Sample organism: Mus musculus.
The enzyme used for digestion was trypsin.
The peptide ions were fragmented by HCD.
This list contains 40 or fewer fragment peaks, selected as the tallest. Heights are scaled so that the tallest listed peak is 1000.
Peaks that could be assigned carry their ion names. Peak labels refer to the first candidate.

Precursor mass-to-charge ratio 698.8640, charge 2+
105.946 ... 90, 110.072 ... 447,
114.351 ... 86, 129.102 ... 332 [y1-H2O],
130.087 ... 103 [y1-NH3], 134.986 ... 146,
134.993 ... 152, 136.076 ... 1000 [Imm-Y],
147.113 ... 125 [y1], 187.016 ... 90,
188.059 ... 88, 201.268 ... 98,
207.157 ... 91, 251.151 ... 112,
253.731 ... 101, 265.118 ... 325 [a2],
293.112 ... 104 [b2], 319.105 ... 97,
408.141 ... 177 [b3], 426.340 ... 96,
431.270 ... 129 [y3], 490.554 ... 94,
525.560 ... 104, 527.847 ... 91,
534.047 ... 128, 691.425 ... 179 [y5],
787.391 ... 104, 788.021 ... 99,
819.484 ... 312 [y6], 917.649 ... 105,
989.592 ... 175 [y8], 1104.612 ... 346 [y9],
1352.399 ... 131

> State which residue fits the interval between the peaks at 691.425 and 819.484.
Delta = 128.059; match: glutamine (Q) (residue mass 128.059).

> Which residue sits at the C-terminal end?
Lysine, written K.

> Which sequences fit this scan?
1. YEDAVQFIRQK	0.99

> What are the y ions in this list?
y1, y3, y5, y6, y8 and y9.